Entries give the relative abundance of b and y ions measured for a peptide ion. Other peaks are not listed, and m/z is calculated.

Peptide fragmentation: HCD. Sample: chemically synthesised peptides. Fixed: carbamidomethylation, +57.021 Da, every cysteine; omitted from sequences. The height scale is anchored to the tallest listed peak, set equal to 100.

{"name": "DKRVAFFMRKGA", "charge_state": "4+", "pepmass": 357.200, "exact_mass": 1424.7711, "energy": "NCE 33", "mz": [147.076, 188.109, 200.619, 216.140, 237.132, 244.129, 275.171, 281.660, 285.672, 355.194, 359.206, 384.543, 394.890, 400.230, 427.241, 428.729, 431.272, 432.740, 437.589, 446.248, 464.247, 513.781, 562.313, 570.336, 576.311, 640.358, 709.381, 717.404, 856.450, 864.473, 927.487], "intensity": [28, 3, 17, 3, 2, 8, 21, 12, 10, 80, 21, 16, 45, 24, 5, 68, 37, 5, 20, 5, 25, 7, 100, 17, 3, 5, 67, 9, 12, 2, 4], "ion": ["y2", "y5+++", "b3++", "y4++", "y6+++", "b2", "y3", "y5++", "b5++", "y6++", "b6++", "b9+++", "y10+++", "b3", "b10+++", "y7++", "y4", "b7++", "y11+++", "b11+++", "y8++", "y9++", "y5", "b5", "b9++", "b10++", "y6", "b6", "y7", "b7", "y8"]}

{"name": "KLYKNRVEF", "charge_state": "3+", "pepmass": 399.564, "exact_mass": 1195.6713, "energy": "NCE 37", "mz": [166.086, 242.186, 295.129, 324.197, 396.722, 402.248, 405.250, 451.782, 478.253, 516.303, 533.345, 534.795, 550.298, 664.341, 792.436, 955.500], "intensity": [100, 7, 1, 2, 14, 11, 10, 1, 12, 5, 1, 2, 20, 72, 60, 23], "ion": ["y1", "b2", "y2", "b5++", "y6++", "b6++", "b3", "b7++", "y7++", "b8++", "b4", "y8++", "y4", "y5", "y6", "y7"]}

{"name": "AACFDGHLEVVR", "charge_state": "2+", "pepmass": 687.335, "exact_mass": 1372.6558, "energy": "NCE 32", "mz": [143.081, 175.119, 274.187, 303.112, 373.256, 462.749, 502.298, 536.283, 600.279, 615.382, 616.298, 651.817, 752.441, 759.288, 809.463, 924.490, 1071.558, 1100.483, 1231.589], "intensity": [9, 100, 9, 28, 11, 7, 18, 12, 4, 26, 46, 17, 12, 8, 35, 39, 33, 4, 10], "ion": ["b2", "y1", "y2", "b3", "y3", "y8++", "y4", "y9++", "b11++", "y5", "y10++", "y11++", "y6", "b7", "y7", "y8", "y9", "b10", "y10"]}